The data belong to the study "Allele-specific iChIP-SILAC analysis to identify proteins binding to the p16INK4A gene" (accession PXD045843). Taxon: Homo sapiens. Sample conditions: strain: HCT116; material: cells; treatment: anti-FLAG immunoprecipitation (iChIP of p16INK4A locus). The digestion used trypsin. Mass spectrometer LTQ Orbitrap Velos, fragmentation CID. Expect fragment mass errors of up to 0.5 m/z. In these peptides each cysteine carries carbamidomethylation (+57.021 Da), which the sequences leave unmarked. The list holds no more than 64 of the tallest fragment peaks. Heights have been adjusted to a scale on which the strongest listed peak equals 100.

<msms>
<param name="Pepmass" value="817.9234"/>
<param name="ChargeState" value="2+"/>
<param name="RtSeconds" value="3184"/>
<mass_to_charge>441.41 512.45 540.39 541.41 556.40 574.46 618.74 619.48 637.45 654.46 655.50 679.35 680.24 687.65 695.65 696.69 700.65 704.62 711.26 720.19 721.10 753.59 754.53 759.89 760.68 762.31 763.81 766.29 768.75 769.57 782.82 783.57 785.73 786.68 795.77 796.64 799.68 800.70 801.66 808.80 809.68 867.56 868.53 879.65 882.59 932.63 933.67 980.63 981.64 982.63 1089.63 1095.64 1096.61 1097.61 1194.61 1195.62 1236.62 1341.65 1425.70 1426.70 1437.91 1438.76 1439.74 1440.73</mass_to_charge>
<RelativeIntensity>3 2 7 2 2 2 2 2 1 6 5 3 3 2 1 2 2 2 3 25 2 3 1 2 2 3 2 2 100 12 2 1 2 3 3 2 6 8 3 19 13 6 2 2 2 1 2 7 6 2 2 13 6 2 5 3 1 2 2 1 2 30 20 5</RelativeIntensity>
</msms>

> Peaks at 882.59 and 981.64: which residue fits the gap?
Observed 99.05, residue mass 99.07, matched to valine (V).

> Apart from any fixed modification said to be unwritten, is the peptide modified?
Yes, the peptide has a heavy SILAC label on K15.

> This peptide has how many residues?
A total of 15 residues.

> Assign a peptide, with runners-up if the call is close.
VPPFVDLNVNSNEGK(+6.02)
Reliability: 99%

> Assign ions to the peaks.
{"441.41": "b4", "654.46": "y6", "655.50": "b6", "720.19": "y13^2", "753.59": "y7", "754.53": "y7 isotope", "768.75": "y14^2", "808.80": "prec-H2O^2", "867.56": "y8", "868.53": "y8 isotope", "882.59": "b8", "980.63": "y9", "981.64": "b9", "982.63": "b9 isotope", "1095.64": "y10", "1096.61": "y10 isotope", "1194.61": "y11", "1195.62": "y11 isotope", "1341.65": "y12", "1438.76": "y13", "1439.74": "y13 isotope"}

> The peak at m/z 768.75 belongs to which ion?
m/z 768.75 is y14^2: the last 14 residues (PPFVDLNVNSNEGK), charge 2+.

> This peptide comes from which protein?
ATP-dependent RNA helicase DDX18 (DDX18, Q9NVP1), residues 617 to 631.